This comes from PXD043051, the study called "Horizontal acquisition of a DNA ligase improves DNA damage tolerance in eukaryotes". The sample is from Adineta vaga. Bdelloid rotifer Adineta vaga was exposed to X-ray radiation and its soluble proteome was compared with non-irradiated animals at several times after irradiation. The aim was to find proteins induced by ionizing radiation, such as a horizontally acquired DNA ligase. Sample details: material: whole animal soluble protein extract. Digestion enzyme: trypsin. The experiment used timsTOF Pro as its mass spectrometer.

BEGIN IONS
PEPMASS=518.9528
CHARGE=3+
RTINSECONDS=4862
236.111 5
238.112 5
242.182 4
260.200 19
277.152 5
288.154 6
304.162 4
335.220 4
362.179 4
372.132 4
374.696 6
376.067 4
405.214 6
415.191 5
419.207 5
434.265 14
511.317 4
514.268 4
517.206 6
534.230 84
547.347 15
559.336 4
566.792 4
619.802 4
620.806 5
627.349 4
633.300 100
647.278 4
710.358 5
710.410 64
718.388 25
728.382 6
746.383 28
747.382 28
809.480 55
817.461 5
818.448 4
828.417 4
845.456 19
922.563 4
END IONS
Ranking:
1) RFDDVIVYLSSIK (0.45)
2) RFDDVLVYLSSIK (0.45)
Observed mass: 1553.837 Da
Explained peaks for the leading candidate:
m/z 260.200: y2
m/z 434.265: y4
m/z 547.347: y5
m/z 710.410: y6
m/z 809.480: y7
m/z 922.563: y8
m/z 511.317: y9^2
m/z 419.207: b3
m/z 534.230: b4
m/z 633.300: b5
m/z 746.383: b6
m/z 845.456: b7
m/z 517.206: b4-NH3
m/z 728.382: b6-H2O
m/z 828.417: b7-NH3
m/z 718.388: a6
m/z 817.461: a7
m/z 288.154: internal LSS